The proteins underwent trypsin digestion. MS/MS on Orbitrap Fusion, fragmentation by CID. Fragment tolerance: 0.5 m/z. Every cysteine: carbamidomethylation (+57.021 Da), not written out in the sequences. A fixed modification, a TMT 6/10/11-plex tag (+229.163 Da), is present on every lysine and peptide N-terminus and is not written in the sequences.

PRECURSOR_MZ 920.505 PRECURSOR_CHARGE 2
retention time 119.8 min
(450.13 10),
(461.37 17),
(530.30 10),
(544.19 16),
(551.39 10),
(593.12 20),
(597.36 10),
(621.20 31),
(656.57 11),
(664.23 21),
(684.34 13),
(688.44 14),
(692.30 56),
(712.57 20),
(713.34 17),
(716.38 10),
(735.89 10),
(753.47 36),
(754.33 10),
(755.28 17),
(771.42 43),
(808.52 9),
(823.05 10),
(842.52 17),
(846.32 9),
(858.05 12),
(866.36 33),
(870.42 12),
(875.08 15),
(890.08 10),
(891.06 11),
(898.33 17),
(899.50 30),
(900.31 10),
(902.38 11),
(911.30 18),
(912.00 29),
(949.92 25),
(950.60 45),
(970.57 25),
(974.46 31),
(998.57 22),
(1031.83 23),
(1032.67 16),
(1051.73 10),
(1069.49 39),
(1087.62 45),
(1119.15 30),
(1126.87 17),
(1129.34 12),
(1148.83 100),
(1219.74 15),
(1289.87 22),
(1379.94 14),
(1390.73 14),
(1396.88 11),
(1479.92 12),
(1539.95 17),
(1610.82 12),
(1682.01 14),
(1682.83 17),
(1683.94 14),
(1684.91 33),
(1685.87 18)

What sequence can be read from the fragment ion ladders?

The neutral mass calculated from the precursor m/z 920.505 and charge 2+ is 1838.995 Da.

From a start of water plus a proton (19.018), the y ions read from the C-terminal end:
y? 656.57: +637.55 = unidentified residues
y? 753.47: +96.90 = P
y? 866.36: +112.89 = L/I
y? 1051.73: +185.37 = a gap (could be A + N, or G + Q, in either order)
y? 1148.83: +97.10 = P
y? 1219.74: +70.91 = A
y? 1379.94: +160.20 = C(+57.02)
y? 1539.95: +160.01 = C(+57.02)
From the end of the y ladder to the whole peptide (MH+): 300.05 = A with the terminal +229.16

From the N-terminus, the b series, with one proton (1.007) as its origin:
b2 461.37: +460.36 = a gap (could be A + C(+57.02), after taking off the terminal +229.16, in either order)
b3 621.20: +159.83 = C(+57.02)
b4 692.30: +71.10 = A
b6 846.32: +154.02 = a gap (could be G + P, in either order)
b7 974.46: +128.14 = Q
b8 1087.62: +113.16 = L/I
b? 1396.88: +309.26 = unidentified residues
From the final b ion to the full peptide (MH+, water subtracted): 425.11 = unidentified residues

b 846.32 plus y 1051.73 differs from the neutral mass plus two protons by 57.04 = G
b 1396.88 plus y 656.57 differs from the neutral mass plus two protons by 212.44 = a gap (could be D + P, or L/I + V, in either order)

Together the steps give ACCAPGQLP<212.44><425.11>, with each open stretch written as its mass. L stands for leucine or isoleucine, which have the same mass.

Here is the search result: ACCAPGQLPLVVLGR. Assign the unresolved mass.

212.44 Da is LV, whose residues add up to 212.152.
425.11 Da is VLGR, whose residues add up to 425.275.
The peptide's calculated mass is 1839.006 Da.

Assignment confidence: fairly high, 90%
Assigned peaks: 656.57 = y6, 753.47 = y7, 866.36 = y8, 1051.73 = y10, 1148.83 = y11, 1219.74 = y12, 1379.94 = y13, 1539.95 = y14, 461.37 = b2, 621.20 = b3, 692.30 = b4, 846.32 = b6, 974.46 = b7, 1087.62 = b8, 1396.88 = b11, 771.42 = b5-H2O, 1069.49 = b8-H2O, 593.12 = a3, 664.23 = a4, 754.33 = y7 M+1